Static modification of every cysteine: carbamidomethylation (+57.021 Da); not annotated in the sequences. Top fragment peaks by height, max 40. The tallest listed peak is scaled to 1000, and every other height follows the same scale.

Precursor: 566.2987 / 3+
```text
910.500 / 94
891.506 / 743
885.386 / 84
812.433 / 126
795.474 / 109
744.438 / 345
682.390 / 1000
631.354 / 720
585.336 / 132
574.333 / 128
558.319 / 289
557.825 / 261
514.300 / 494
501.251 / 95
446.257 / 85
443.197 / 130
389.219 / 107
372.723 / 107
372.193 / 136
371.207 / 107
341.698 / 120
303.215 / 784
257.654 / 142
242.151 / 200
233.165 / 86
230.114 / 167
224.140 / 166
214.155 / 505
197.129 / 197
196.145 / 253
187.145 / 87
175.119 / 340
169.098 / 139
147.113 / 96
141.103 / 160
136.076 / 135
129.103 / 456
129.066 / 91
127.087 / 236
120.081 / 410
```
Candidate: CK(carb)VNNKDLPAPIER
Match probability: 0.25
Next best: CKVNNK(carb)DLPAPIER 0.15
The fragments leave the site open.
Precursor neutral mass: 1695.874 Da
Peak assignments (best match):
mz,ion
175.119,y1
257.654,y4++
341.698,y6++
443.197,b7-NH3++
514.300,y4
585.336,y5
682.390,y6
795.474,y7
885.386,b7-NH3
910.500,y8

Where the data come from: The protease here was trypsin. The instrument in this experiment was Q Exactive HF; ions were fragmented by HCD.